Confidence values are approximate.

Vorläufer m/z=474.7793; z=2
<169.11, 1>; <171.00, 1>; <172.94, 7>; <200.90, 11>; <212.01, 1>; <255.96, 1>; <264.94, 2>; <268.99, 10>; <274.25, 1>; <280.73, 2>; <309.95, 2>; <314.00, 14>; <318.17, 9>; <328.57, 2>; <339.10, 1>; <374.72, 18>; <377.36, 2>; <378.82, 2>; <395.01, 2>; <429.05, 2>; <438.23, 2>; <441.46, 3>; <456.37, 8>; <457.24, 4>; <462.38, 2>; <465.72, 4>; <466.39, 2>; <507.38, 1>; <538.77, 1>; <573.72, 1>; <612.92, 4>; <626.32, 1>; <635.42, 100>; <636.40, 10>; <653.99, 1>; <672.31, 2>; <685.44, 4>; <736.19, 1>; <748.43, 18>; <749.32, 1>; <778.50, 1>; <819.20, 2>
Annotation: {"172.94": "a2", "200.90": "b2", "314.00": "b3", "318.17": "y5(2+)", "374.72": "y6(2+)", "465.72": "prec-H2O(2+)", "635.42": "y5", "636.40": "y5 isotope", "748.43": "y6", "749.32": "y6 isotope"}
First choice: LSLE(me)LFGR
Certainty: 0.60
Other contenders: SLIPSYIR - 0.10; other - 0.30
The evidence is split between these peptides.
Measured neutral mass: 947.544 Da

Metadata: The sample was prepared from Homo sapiens. Conditions of this sample: strain: MCF-7; material: cells; extract: immunoprecipitate, in-gel trypsin digest. The digesting enzyme was trypsin. Fragment masses are of low resolution, good to about 0.5 m/z.